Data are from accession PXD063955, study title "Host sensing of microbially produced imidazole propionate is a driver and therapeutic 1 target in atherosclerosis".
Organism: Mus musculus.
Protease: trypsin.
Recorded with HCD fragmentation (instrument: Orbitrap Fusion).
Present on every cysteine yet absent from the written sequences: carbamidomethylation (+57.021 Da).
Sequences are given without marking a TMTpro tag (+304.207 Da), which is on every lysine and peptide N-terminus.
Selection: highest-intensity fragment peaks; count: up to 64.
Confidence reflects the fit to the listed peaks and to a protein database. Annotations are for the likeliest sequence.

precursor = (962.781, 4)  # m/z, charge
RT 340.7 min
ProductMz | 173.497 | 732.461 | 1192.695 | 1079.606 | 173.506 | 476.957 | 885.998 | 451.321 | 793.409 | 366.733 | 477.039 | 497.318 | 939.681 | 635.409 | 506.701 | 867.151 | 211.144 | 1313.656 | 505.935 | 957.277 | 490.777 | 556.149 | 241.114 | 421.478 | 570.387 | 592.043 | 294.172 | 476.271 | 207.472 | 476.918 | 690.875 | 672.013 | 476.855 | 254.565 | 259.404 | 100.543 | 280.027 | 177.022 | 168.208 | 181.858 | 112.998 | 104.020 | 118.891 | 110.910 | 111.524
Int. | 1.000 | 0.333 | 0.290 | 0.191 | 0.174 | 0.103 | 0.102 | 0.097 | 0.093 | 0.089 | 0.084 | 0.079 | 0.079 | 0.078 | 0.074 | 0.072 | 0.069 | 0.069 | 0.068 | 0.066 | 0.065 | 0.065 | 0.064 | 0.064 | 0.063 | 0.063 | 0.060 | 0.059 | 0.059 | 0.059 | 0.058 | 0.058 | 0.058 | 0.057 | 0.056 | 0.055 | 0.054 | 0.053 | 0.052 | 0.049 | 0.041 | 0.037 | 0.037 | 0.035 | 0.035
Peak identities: 366.733 y4 2+, 451.321 y1, 635.409 y3, 732.461 y4, 1079.606 b8, 1192.695 b9
Assignment: DVGFGSLVLPSGSVAGSLAPSTLPAGNVFNPPSK - 60%
Precursor neutral mass: 3847.095 Da